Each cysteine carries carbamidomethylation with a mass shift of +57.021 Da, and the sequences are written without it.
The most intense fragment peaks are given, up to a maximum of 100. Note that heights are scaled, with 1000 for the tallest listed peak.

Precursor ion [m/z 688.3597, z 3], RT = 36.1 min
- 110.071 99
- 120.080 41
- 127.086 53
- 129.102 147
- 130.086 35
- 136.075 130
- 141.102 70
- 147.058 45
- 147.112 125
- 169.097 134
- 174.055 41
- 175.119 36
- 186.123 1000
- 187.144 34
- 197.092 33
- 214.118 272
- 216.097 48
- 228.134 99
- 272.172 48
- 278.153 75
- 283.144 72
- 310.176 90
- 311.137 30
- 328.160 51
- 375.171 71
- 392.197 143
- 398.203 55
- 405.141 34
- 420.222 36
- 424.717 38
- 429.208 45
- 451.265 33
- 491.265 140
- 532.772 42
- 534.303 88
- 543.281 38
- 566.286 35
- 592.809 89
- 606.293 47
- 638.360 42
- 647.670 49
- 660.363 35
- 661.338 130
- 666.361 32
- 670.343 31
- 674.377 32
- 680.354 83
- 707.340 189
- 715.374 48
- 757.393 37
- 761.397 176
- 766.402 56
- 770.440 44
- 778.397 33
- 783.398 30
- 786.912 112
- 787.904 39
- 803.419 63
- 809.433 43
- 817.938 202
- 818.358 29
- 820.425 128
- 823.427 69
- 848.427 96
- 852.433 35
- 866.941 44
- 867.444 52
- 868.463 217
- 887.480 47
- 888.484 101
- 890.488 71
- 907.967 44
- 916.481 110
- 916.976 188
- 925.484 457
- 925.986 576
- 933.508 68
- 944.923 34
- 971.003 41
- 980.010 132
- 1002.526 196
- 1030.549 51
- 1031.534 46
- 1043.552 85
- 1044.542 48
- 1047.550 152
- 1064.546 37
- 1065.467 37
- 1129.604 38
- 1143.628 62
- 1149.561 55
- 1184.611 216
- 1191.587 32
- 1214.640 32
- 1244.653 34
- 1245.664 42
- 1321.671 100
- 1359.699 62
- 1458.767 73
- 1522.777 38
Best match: NVNTLSLHHNLLTDVNMK 0.99
Precursor error: -2.8 ppm | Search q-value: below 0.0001 | Residues whose order the peaks leave open: N1-V2, S6-L7
Interpreted peaks: 186.123 a2, 925.986 y16 2+ 13C, 925.484 y16 2+, 214.118 b2, 868.463 y15 2+, 1184.611 y10, 817.938 y14 2+, 707.340 y6, 916.976 y16-NH3 2+, 761.397 y13 2+, 1047.550 y9, 129.102 y1-H2O, 392.197 y3, 491.265 y4, 661.338 y11 2+, 820.425 y7, 147.112 y1, 786.912 b14 2+, 916.481 y8-NH3, 1321.671 y11, 110.071 imm. H, 228.134 internal NL, 592.809 y10 2+, 278.153 y2, 375.171 y3-NH3, 933.508 y8, 328.160 b3, 216.097 internal NT, 606.293 y5, 429.208 b4, 130.086 y1-NH3, 778.397 b14-NH3 2+, 451.265 internal LSLH, 197.092 b2-NH3, 311.137 b3-NH3

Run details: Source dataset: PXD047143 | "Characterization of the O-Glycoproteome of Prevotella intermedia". The sample was sourced from Prevotella intermedia ATCC 25611 = DSM 20706. Conditions of this sample: strain: ATCC 25611. Digestion was done with trypsin. MS/MS acquired on Orbitrap Fusion Lumos.